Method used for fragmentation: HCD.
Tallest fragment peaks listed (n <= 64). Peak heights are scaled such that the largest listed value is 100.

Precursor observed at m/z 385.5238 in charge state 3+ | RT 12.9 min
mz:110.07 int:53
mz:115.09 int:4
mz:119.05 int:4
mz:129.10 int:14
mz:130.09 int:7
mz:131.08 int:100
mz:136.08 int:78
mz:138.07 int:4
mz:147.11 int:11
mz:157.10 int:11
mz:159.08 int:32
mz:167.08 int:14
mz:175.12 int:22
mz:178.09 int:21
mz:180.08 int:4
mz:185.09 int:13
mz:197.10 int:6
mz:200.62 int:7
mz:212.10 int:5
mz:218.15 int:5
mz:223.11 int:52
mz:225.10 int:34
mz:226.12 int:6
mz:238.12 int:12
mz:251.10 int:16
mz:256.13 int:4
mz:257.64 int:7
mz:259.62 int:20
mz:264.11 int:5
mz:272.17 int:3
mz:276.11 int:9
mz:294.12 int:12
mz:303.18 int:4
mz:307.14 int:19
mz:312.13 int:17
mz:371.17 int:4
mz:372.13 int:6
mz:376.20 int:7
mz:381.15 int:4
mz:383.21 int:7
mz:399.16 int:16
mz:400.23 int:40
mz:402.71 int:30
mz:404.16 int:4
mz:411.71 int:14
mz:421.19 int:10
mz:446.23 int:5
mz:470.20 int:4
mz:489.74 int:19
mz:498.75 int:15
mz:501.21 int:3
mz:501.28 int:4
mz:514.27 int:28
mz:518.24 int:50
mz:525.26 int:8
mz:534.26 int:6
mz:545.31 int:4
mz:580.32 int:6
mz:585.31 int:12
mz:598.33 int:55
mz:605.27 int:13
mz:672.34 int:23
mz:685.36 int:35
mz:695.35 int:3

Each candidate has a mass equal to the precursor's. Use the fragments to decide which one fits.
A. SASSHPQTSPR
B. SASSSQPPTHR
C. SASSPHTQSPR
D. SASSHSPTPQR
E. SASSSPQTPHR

Result: D, SASSHSPTPQR. Matched b and y ion counts: 8 for A, 5 for B, 6 for C, 12 for D and 5 for E.

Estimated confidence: 99%
Fragment ions:
imm(H)	110.07
a2	131.08
internal SP-28	157.10
b2	159.08
internal SP-18	167.08
y1	175.12
internal SP	185.09
internal SH-28	197.10
y3^2+	200.62
internal SH	225.10
internal PQ	226.12
internal SSH-18	294.12
y2	303.18
internal SSH	312.13
y3-17	383.21
internal SSHS	399.16
y3	400.23
y7-18^2+	402.71
y7^2+	411.71
y8-18^2+	446.23
b5	470.20
y9-18^2+	489.74
y9^2+	498.75
y4	501.28
y10-18^2+	525.26
y10^2+	534.26
y5-18	580.32
y5	598.33
y6	685.36